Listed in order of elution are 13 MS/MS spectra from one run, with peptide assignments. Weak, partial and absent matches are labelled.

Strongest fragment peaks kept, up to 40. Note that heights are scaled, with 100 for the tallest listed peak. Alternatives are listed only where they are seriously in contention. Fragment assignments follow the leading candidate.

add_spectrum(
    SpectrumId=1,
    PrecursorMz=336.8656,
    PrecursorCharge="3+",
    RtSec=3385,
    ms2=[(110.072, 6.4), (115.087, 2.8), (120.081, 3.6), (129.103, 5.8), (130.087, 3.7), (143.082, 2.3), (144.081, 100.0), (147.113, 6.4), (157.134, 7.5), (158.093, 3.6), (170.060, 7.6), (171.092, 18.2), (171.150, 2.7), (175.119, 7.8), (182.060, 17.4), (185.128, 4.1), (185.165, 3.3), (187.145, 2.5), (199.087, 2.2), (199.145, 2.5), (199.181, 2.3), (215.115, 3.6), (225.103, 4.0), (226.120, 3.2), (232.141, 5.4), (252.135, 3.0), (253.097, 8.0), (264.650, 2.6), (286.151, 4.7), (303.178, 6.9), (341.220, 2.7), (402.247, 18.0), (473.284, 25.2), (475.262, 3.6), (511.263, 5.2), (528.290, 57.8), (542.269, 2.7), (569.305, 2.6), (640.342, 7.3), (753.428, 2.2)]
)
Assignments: {"147.113": "y1+", "569.305": "y4+", "640.342": "y5+", "753.428": "y6+", "185.128": "b2+", "129.103": "y1-H2O+", "130.087": "y1-NH3+", "157.134": "a2+", "110.072": "immonium H"}
Top candidate: LAALAVEH(+57.02)K (30%); else LAALAVE(+57.02)HK (10%)
Positional isomers that this scan does not fully resolve.

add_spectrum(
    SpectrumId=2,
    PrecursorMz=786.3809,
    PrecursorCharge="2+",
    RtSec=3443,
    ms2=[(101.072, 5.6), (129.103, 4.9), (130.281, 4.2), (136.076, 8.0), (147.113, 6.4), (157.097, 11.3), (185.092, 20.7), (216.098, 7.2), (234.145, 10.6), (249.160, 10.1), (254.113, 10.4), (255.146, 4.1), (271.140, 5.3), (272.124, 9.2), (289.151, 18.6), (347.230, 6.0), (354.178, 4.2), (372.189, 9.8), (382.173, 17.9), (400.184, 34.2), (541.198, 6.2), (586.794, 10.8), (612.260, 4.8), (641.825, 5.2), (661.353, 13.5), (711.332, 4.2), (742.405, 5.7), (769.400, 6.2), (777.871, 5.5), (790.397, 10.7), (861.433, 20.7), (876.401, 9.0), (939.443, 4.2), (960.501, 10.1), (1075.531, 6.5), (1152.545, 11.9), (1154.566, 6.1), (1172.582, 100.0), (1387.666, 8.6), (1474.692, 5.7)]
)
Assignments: {"147.113": "y1+", "234.145": "y2+", "347.230": "y3+", "661.353": "y6+", "790.397": "y7+", "861.433": "y8+", "960.501": "y9+", "1075.531": "y10+", "1172.582": "y11+", "586.794": "y11++", "1387.666": "y13+", "1474.692": "y14+", "185.092": "b2+", "272.124": "b3+", "400.184": "b4+", "612.260": "b6+", "711.332": "b7+", "129.103": "y1-H2O+", "1154.566": "y11-H2O+", "641.825": "y12-H2O++", "254.113": "b3-H2O+", "382.173": "b4-H2O+", "157.097": "a2+", "372.189": "a4+", "777.871": "precursor-NH3++", "216.098": "int SQ", "101.072": "immonium Q"}
Top candidate: PSSQPDVAEGQELSK (99%)
Modifications: none
Elemental formula: C65H106N18O27
Calculated mass: 1570.7475 Da

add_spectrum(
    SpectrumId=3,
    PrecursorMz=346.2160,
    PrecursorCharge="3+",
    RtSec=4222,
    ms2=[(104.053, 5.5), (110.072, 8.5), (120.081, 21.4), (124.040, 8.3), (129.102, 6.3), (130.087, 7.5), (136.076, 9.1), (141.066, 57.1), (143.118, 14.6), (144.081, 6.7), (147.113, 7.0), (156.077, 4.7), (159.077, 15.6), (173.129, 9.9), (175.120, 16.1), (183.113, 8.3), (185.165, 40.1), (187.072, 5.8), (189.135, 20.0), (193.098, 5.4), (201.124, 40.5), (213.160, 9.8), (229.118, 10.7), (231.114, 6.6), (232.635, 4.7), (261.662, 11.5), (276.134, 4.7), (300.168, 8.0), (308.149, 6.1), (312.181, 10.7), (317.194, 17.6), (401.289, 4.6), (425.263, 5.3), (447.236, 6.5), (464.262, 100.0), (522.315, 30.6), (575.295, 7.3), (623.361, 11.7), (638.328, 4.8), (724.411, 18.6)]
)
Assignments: {"175.120": "y1+", "312.181": "y2+", "425.263": "y3+", "522.315": "y4+", "261.662": "y4++", "623.361": "y5+", "724.411": "y6+", "213.160": "b2+", "185.165": "a2+", "110.072": "immonium H"}
Top candidate: VIVTTPLHR via the M+1 peak (99%)
Modifications: none
Elemental formula: C47H82N14O12
Calculated mass: 1034.6237 Da

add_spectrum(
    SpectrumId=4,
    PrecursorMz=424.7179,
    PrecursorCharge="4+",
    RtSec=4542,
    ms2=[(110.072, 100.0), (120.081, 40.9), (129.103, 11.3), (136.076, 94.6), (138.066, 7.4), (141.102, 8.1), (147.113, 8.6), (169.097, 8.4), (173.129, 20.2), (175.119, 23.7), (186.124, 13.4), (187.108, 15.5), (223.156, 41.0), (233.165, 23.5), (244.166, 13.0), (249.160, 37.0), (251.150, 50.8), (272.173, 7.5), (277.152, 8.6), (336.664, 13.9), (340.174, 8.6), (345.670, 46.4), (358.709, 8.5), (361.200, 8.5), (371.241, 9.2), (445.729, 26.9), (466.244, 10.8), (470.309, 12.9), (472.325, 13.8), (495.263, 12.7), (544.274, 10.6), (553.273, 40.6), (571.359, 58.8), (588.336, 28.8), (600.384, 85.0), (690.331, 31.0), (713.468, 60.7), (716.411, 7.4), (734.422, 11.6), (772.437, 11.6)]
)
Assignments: {"175.119": "y1+", "466.244": "y4+", "553.273": "y5+", "690.331": "y6+", "345.670": "y6++", "445.729": "y8++", "495.263": "y9++", "544.274": "b5+", "361.200": "y3-H2O+", "336.664": "y6-H2O++", "187.108": "a2+", "223.156": "int IH-CO", "251.150": "int IH", "110.072": "immonium H", "120.081": "immonium F", "136.076": "immonium Y"}
Top candidate: DVK(+57.02)GSYVSIHSSGFR (60%); else (+57.02)-DVKGSYVSIHSSGFR (10%)
Positional isomers that this scan does not fully resolve.

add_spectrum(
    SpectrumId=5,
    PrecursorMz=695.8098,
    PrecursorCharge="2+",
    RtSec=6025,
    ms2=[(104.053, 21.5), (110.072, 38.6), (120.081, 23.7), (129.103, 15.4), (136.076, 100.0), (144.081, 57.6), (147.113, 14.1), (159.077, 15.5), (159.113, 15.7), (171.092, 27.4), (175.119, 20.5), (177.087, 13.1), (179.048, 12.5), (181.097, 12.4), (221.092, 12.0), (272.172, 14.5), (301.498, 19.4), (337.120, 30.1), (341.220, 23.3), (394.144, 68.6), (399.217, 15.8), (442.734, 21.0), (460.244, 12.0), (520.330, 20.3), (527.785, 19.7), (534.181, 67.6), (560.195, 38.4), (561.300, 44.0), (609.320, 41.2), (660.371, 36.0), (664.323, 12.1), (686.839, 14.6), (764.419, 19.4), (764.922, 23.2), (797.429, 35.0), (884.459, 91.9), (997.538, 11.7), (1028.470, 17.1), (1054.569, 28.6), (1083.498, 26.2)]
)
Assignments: {"177.087": "y2+", "159.077": "b2+", "1083.498": "b10+", "104.053": "immonium M", "110.072": "immonium H", "120.081": "immonium F", "136.076": "immonium Y"}
Top candidate: SAGVAFHSYYMAS (30%)

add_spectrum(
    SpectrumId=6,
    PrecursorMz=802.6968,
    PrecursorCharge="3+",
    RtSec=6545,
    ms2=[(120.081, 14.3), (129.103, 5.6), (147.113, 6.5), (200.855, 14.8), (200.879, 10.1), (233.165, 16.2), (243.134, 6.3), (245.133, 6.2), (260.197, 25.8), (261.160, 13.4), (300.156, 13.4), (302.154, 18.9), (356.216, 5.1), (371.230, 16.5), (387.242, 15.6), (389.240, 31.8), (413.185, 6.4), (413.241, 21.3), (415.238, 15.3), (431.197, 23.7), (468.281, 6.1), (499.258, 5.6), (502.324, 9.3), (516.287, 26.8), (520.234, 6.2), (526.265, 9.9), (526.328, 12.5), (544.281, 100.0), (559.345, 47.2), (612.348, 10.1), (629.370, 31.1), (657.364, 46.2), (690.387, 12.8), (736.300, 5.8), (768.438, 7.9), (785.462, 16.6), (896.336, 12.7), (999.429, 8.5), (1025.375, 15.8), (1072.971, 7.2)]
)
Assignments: {"520.234": "y4+", "736.300": "y6+", "896.336": "y7+", "1025.375": "y8+", "999.429": "y19++", "1072.971": "y20++", "261.160": "b2+", "233.165": "a2+", "120.081": "immonium F"}
Top candidate: LFFPAHGPQGAGSIEC(+57.02)TDC(+57.02)GQR via the M+1 peak (90%)
Modifications: carbamidomethylation on C16 and carbamidomethylation on C19
Elemental formula: C102H153N31O33S2
Calculated mass: 2404.0688 Da

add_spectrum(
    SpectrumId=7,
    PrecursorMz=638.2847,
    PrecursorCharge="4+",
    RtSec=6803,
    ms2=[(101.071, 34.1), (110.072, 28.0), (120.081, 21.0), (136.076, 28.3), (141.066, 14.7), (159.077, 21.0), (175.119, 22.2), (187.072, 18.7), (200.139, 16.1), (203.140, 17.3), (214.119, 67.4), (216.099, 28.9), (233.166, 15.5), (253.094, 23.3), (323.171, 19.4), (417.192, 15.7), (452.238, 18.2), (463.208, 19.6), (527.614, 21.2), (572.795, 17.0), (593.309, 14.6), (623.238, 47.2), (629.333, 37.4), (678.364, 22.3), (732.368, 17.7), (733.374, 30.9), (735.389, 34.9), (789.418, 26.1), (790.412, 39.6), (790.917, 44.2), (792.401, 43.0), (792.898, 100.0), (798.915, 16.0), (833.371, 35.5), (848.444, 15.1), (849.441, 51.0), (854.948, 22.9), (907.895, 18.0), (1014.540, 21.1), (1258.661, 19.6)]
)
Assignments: {"175.119": "y1+", "463.208": "y4+", "417.192": "y7++", "187.072": "b2+", "907.895": "b15++", "159.077": "a2+", "110.072": "immonium H", "136.076": "immonium Y"}
Top candidate: GELYC(+57.02)LPC(+57.02)HDK(+57.02)MGVPIC(+57.02)GAC(+57.02)R (25%); else GELYC(+57.02)LPC(+57.02)H(+57.02)DKMGVPIC(+57.02)GAC(+57.02)R (10%)
Positional isomers that this scan does not fully resolve.

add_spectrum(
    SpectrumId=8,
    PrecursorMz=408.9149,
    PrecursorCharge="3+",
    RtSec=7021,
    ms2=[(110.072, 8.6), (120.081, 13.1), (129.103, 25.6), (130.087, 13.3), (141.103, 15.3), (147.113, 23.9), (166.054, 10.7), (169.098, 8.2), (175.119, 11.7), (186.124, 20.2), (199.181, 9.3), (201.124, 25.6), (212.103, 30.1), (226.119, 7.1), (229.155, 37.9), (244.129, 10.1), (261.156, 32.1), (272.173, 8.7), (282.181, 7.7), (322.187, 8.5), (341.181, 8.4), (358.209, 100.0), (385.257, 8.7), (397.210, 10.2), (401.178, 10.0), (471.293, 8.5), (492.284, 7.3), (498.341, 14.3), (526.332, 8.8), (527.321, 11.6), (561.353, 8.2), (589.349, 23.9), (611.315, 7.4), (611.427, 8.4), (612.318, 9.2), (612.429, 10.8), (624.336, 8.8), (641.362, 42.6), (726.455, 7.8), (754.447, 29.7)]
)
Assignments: {"147.113": "y1+", "261.156": "y2+", "358.209": "y3+", "471.293": "y4+", "527.321": "b4+", "641.362": "b5+", "754.447": "b6+", "129.103": "y1-H2O+", "130.087": "y1-NH3+", "244.129": "y2-NH3+", "341.181": "y3-NH3+", "397.210": "b3-NH3+", "624.336": "b5-NH3+", "201.124": "a2+", "726.455": "a6+", "212.103": "int PN", "526.332": "int LK(+57.02)IN"}
Top candidate: DLK(+57.02)INLIPNK (50%); else (+57.02)-DLKINLIPNK (20%)
Positional isomers that this scan does not fully resolve.

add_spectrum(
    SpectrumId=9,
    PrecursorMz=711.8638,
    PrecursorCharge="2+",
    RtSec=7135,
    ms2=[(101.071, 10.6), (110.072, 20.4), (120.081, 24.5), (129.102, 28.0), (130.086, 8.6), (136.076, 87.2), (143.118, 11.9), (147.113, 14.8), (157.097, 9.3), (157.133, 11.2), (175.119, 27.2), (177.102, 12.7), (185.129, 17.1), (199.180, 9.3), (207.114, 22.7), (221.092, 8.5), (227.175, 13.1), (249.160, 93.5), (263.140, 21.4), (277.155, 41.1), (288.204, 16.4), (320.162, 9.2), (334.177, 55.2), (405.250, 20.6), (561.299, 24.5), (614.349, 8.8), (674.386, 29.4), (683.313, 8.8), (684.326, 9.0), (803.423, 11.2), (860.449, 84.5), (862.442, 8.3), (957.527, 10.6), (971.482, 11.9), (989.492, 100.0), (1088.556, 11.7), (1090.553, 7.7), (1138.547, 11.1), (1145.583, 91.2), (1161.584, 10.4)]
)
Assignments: {"175.119": "y1+", "561.299": "y5+", "674.386": "y6+", "803.423": "y7+", "860.449": "y8+", "989.492": "y9+", "1088.556": "y10+", "1145.583": "y11+", "277.155": "b2+", "334.177": "b3+", "971.482": "y9-H2O+", "249.160": "a2+", "129.102": "int GV-CO", "157.097": "int GV", "221.092": "int YG", "320.162": "int YGV", "136.076": "immonium Y"}
Top candidate: LYGVEGELSEVAR via the M+1 peak (90%)
Modifications: none
Elemental formula: C62H100N16O22
Calculated mass: 1420.7198 Da

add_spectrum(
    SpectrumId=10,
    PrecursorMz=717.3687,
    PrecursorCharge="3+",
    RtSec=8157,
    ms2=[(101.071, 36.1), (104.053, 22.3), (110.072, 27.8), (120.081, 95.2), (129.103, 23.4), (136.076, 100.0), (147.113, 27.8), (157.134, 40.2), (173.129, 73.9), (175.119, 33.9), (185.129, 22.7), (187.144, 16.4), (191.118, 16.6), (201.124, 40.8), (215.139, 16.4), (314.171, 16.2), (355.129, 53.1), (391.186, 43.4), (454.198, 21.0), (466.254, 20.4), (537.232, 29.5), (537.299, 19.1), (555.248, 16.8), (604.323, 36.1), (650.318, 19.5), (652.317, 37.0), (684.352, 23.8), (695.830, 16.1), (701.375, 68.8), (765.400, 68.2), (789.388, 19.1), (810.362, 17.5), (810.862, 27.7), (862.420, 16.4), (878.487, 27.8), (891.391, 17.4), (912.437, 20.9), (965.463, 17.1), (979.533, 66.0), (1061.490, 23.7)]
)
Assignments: {"147.113": "y1+", "695.830": "y13++", "862.420": "y16++", "185.129": "b2+", "314.171": "b3+", "129.103": "y1-H2O+", "157.134": "a2+", "101.071": "immonium Q", "104.053": "immonium M", "120.081": "immonium F"}
Top candidate: AIELFSVGQGPAK(+57.02)TMEEASK (25%)

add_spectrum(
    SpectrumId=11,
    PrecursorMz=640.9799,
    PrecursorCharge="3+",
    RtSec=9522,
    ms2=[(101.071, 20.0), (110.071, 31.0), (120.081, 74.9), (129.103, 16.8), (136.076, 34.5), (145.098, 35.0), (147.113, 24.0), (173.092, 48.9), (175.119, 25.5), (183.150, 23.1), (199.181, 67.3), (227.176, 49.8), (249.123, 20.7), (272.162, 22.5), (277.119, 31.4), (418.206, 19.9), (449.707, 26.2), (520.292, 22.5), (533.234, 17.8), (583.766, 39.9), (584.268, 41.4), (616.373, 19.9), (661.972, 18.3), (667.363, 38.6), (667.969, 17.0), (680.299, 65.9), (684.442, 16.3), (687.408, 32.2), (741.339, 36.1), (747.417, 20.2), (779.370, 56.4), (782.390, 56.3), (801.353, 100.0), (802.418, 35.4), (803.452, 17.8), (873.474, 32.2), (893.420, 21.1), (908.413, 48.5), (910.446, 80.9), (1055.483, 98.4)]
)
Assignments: {"175.119": "y1+", "520.292": "y4+", "667.363": "y5+", "782.390": "y6+", "910.446": "y7+", "801.353": "b7+", "449.707": "b8++", "893.420": "y7-NH3+", "101.071": "immonium Q", "110.071": "immonium H", "120.081": "immonium F", "136.076": "immonium Y"}
Top candidate: HIQYSGDPLQDFTLMR (90%)
Modifications: none
Elemental formula: C85H129N23O26S
Calculated mass: 1919.9200 Da

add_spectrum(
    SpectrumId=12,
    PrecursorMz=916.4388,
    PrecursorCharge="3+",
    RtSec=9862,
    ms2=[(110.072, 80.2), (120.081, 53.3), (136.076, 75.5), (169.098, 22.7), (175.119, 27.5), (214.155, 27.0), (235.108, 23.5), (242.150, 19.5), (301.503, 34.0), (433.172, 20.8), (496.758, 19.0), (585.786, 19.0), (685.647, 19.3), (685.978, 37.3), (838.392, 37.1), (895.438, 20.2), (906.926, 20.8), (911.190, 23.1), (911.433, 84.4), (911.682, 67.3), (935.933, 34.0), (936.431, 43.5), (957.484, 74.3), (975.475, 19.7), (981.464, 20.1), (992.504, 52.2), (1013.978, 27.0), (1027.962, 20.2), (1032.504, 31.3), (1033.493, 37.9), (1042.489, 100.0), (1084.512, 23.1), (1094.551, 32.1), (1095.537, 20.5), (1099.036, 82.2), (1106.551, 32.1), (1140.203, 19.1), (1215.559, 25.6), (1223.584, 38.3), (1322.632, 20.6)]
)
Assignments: {"175.119": "y1+", "957.484": "y9+", "1223.584": "y11+", "935.933": "y16++", "1013.978": "y18++", "1042.489": "y19++", "1099.036": "y20++", "235.108": "b2+", "1033.493": "y19-H2O++", "433.172": "b4-H2O+", "169.098": "int PA", "110.072": "immonium H", "120.081": "immonium F", "936.431": "y16++ M+1"}
Top candidate: FSESVLGGVTC(+57.02)TWVEHPESGPPAFR via the M+1 peak (90%)
Modifications: carbamidomethylation on C11
Elemental formula: C123H180N32O38S
Calculated mass: 2745.2857 Da

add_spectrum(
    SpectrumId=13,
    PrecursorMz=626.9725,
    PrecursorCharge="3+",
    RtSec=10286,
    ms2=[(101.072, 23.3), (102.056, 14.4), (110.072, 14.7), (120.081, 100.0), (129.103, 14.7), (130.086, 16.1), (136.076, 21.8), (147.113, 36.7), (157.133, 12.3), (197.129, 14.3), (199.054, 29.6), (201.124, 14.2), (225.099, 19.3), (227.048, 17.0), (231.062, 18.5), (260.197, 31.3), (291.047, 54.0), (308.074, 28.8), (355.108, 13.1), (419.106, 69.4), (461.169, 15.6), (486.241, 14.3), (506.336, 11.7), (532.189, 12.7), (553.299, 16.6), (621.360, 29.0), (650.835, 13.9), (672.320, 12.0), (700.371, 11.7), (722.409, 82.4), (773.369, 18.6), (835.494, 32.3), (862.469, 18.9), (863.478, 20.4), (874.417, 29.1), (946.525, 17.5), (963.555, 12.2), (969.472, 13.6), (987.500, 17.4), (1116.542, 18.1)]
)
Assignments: {"486.241": "y4+", "672.320": "y5+", "773.369": "y6+", "874.417": "y7+", "987.500": "y8+", "1116.542": "y9+", "650.835": "y11++", "700.371": "y12++", "231.062": "b2+", "461.169": "b4-H2O+", "102.056": "immonium E", "110.072": "immonium H", "120.081": "immonium F"}
Top candidate: DDFTVALELTTWHSSR via the M+1 peak (99%)
Modifications: none
Elemental formula: C83H124N22O28
Calculated mass: 1876.8955 Da

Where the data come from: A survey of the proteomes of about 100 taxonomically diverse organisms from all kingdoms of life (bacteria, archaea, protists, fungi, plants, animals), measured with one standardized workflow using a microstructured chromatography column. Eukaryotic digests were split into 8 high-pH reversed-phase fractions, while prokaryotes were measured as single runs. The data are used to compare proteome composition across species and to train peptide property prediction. Sample conditions: organism: Gallus gallus; fraction: high-pH fraction 7. Protease: trypsin. The instrument in this experiment was Q Exactive; ions were fragmented by HCD.